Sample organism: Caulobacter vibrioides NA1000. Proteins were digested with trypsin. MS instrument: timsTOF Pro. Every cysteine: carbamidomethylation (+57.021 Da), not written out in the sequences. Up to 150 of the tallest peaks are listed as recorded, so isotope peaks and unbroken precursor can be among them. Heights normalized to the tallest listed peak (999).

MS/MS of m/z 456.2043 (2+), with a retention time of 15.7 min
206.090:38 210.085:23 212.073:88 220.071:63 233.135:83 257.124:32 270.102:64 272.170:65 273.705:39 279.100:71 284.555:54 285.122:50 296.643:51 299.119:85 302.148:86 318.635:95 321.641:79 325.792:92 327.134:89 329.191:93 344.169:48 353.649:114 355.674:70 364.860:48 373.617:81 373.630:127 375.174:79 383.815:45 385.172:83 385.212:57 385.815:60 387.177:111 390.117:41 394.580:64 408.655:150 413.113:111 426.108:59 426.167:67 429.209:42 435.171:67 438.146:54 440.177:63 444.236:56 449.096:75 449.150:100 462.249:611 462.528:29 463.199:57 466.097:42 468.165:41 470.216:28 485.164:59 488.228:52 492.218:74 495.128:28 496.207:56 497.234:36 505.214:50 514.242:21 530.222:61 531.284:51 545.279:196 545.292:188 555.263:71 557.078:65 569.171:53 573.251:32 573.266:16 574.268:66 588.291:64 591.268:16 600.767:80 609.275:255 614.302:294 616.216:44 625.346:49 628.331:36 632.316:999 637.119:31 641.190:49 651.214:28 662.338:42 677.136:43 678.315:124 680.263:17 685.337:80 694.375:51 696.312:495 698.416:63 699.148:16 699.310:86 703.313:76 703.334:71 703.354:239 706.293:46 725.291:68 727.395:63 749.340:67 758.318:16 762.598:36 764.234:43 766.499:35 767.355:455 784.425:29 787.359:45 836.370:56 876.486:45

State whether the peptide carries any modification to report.
Yes, the following: oxidation on M5.

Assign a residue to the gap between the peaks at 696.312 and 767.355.
The residue mass of alanine (A) is 71.037, which matches the gap of 71.043.

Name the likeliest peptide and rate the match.
- GSASM[+15.9949]TWR - secure, 99%

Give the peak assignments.
ion	m/z
y3 +TWR	462.249
y4 +M[+15.9949]	609.275
y5 +S	696.312
y6 +A	767.355
y2-NH3	344.169
y3-H2O	444.236
y4-CH4SO	545.279
y4-H2O	591.268
y5-CH4SO	632.316
y5-H2O	678.315
y6-CH4SO	703.354
y6-H2O	749.340
y6-H2O++	375.174
y7-H2O	836.370
b4-H2O	285.122
int(M[+15.9949]TW)	435.171